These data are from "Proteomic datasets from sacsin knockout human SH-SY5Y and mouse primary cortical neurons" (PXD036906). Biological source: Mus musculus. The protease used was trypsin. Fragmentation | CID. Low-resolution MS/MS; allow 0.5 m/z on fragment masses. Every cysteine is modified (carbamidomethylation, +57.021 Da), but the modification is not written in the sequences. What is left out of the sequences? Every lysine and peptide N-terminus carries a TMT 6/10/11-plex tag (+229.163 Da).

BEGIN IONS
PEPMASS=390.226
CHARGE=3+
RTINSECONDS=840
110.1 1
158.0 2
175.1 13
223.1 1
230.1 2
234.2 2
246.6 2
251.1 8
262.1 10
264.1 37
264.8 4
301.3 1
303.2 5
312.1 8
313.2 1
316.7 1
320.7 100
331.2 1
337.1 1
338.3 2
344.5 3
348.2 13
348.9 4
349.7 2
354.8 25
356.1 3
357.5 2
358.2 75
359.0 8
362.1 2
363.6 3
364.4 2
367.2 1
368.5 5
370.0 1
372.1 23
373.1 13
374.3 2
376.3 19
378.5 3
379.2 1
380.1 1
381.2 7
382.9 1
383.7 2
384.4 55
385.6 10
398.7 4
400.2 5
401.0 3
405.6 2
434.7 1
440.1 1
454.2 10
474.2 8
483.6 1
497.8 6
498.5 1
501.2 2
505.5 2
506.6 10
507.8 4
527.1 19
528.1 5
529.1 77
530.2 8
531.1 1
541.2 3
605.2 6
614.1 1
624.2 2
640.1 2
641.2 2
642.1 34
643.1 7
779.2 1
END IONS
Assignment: AVELHQSR (very strong, 99%)
Elemental formula: C47[13C]4H86N15[15N]O15; Calculated mass: 1167.6563 Da; Bonds covered: 5 of 7; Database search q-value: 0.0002; Source protein: Constitutive coactivator of PPAR-gamma-like protein 2 (Fam120c, Q8C3F2); Position in protein: 1016-1023; Measured neutral mass: 1167.656 Da; Residues the ladder does not order: A1-V2, H5-Q6
Ion assignments: y1+ (175.1), y2+ (262.1), y4++ (264.1), y5++ (320.7), a2+ or y3-H2O+ (372.1), y6-H2O++ (376.3), parent-H2O+++ (384.4), b2+ (400.2), b6++ (454.2), b7++ (497.8), a3+ (501.2), y4+ (527.1), y4+ 13C (528.1), b3+ (529.1), b3+ 13C (530.2), y5+ (640.1), b4+ (642.1), b4+ 13C (643.1)